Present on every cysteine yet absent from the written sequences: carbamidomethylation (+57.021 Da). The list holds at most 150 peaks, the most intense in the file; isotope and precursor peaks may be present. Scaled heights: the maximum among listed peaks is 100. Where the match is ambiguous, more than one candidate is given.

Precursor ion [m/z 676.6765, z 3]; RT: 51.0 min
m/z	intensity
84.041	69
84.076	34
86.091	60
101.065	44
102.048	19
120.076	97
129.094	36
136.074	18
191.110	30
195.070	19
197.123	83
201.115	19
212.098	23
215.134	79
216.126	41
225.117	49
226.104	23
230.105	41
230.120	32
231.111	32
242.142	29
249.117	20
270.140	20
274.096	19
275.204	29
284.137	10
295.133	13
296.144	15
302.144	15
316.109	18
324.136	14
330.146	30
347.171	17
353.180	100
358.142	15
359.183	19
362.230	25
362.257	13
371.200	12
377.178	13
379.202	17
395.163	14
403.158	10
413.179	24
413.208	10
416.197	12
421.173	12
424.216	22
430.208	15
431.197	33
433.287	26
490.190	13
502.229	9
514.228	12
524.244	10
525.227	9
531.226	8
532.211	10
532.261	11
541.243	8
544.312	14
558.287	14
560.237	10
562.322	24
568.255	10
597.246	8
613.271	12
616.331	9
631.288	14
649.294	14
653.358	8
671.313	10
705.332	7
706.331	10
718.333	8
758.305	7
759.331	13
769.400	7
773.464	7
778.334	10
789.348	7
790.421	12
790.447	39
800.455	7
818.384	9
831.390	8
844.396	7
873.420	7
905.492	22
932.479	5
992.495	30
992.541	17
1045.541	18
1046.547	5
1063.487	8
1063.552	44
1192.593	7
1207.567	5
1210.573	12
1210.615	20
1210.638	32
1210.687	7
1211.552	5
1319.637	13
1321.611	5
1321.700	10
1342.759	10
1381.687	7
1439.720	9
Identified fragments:
mz,ion
275.20,y2 +KK
362.23,y3 +S
433.29,y4 +A
562.32,y5 +E
790.42,y7 +LD
905.49,y8 +D
992.50,y9 +S
1063.55,y10 +A
532.26,y10++
1210.62,y11 +F
1439.72,y13 +TQ
371.20,b3 +ELQ
818.38,b7
544.31,y5-H2O
1045.54,y10-H2O
1192.59,y11-H2O
1321.61,y12-NH3
225.12,b2-H2O
353.18,b3-H2O
424.22,b4-H2O
932.48,b17-H2O++
215.13,a2
347.17,int(QAF)
377.18,int(FTQ)
421.17,int(FASD)
1046.55,y10-H2O isotope
Ranking: {"ELQAFTQFASDLDEASKK": "near certain"}
Mass error: +11.3 ppm | Bond coverage: 11 of 17 | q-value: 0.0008 | Organism: Helicobacter pylori | Measured neutral mass: 2027.008 Da | Residues whose order the peaks leave open: E1-Q3, A4-F5, T6-Q7, L12-D13

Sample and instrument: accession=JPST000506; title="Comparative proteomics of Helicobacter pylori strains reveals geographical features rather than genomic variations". Protein digestion was performed with trypsin.